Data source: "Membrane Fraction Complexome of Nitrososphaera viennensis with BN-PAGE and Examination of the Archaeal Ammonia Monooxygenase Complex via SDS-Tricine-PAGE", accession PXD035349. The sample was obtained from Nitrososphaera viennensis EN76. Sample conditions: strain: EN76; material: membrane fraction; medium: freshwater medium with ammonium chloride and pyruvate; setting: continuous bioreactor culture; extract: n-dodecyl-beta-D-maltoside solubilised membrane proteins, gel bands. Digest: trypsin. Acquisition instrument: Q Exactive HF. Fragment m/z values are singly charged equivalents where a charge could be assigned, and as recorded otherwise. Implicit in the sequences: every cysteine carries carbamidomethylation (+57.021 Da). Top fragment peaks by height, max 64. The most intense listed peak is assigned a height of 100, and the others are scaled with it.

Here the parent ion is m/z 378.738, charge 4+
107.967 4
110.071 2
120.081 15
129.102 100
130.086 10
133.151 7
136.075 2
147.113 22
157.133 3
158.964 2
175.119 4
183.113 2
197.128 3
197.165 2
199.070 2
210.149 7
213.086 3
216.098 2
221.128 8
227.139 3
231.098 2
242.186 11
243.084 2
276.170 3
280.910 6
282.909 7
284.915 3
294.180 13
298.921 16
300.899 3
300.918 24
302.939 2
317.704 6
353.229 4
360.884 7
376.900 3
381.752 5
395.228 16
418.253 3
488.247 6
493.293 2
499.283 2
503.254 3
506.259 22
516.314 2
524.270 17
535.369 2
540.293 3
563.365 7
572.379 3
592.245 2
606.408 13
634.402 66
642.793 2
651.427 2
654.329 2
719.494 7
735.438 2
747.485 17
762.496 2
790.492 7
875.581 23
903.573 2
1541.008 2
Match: IKPVRPLAIETFK (prob. 95%)
Mods: none
Elemental formula: C72H122N18O17
Theoretical neutral mass: 1510.9235 Da
Bond coverage: 6 of 12
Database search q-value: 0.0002
Taxon: Nitrososphaera viennensis
Precursor neutral mass: 1510.923 Da
Interpreted peaks:
y1	147.113
y2	294.180
y3	395.228
y4	524.270
b2	242.186
b8	875.581
y1-H2O	129.102
y1-NH3	130.086
y2-H2O	276.170
y4-H2O	506.259
PVR internal	353.229
PVRPL internal	563.365
PVRPLA internal	634.402
Imm-F	120.081